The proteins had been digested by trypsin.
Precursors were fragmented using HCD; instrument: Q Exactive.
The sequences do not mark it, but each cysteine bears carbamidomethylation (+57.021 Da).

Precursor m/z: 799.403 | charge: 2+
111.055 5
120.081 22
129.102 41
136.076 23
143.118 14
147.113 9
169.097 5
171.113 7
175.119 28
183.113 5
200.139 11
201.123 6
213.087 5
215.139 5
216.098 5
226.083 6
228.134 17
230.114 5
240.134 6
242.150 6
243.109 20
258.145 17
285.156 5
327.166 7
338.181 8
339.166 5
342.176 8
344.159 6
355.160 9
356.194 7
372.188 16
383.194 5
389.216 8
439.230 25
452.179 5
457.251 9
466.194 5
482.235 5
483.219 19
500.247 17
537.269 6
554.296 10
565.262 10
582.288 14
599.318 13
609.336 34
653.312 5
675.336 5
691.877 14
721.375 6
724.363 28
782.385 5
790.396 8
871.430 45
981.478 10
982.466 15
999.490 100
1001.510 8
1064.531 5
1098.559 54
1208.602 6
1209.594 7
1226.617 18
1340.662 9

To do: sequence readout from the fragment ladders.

With m/z 799.403 and charge 2+, the precursor has a neutral mass of 1596.791 Da.

For the y series, read from the C-terminus and start from water plus a proton (19.018):
y1 175.119: +156.101 = R
y2 338.181: +163.062 = Y
y3 439.230: +101.049 = T
y5 609.336: +170.106 = a gap that may be A + V, or G + L/I (this step gives no order)
y6 724.363: +115.027 = D
y7 871.430: +147.067 = F
y8 999.490: +128.060 = Q
y9 1098.559: +99.069 = V
y10 1226.617: +128.058 = Q
y11 1340.662: +114.045 = N
MH+ - last y ion: 257.14 = a gap that may be E + K, or R + T (this step gives no order)

b ladder from the N-terminus, baseline proton = 1.007:
b 258.145: +257.138 = a gap that may be E + K, or R + T (this step gives no order)
b 372.188: +114.043 = N
b 500.247: +128.059 = Q
b 599.318: +99.071 = V

Sequence with mass gaps: [gap 257.138]NQVQFD[gap 170.106]TYR.

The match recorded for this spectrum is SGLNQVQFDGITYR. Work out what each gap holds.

257.138 = SGL (calculated 257.138)
170.106 = GI (calculated 170.106)
Whole peptide: calculated 1596.790 Da, measured 1596.791.

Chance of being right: 0.99
Labelled peaks: 999.49 (y_8) | 1098.56 (y_9) | 871.43 (y_7) | 609.34 (y_5) | 724.36 (y_6) | 175.12 (y_1) | 439.23 (y_3) | 136.08 (Imm-Y) | 120.08 (Imm-F) | 243.11 (int. NQ) | 483.22 (b_5-NH3) | 1226.62 (y_10) | 500.25 (b_5) | 258.15 (b_3) | 228.13 (int. LN) | 372.19 (b_4) | 982.47 (y_8-NH3) | 143.12 (int. GL-CO) | 582.29 (b_6-NH3) | 599.32 (b_6) | 200.14 (int. LN-CO) | 981.48 (y_8-H2O) | 1340.66 (y_11) | 355.16 (b_4-NH3) | 342.18 (int. NQV) | 790.40 (parent-H2O(2+)) | 338.18 (y_2) | 171.11 (int. GL) | 1209.59 (y_10-NH3) | 356.19 (int. LNQ) | 1208.60 (y_10-H2O) | 240.13 (b_3-H2O) | 482.24 (b_5-H2O) | 215.14 (int. IT) | 285.16 (int. GLN)